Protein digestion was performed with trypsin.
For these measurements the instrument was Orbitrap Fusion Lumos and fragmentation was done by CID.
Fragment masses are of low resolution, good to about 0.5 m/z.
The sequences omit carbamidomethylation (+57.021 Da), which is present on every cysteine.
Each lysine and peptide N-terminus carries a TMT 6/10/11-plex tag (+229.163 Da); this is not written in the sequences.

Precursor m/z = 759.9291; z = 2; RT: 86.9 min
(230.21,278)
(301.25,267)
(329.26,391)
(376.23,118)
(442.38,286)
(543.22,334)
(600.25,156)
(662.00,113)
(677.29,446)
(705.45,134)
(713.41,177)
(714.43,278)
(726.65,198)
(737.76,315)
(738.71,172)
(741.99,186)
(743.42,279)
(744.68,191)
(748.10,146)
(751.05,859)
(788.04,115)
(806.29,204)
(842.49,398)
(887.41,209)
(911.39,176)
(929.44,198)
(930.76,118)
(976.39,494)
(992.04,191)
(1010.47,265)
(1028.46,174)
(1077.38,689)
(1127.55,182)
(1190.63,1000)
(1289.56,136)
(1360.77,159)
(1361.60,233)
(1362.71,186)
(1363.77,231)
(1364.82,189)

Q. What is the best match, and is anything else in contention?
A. VLTGLESVVCGR
Certainty: high
Alternative assignments: none found

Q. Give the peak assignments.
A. 677.29 y6; 806.29 y7; 976.39 y9; 1077.38 y10; 1190.63 y11; 329.26 b1; 442.38 b2; 543.22 b3; 600.25 b4; 713.41 b5; 842.49 b6; 929.44 b7; 1028.46 b8; 1127.55 b9; 911.39 b7-H2O; 1010.47 b8-H2O; 301.25 a1; 751.05 parent-H2O++

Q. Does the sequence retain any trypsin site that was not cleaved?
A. No site was missed.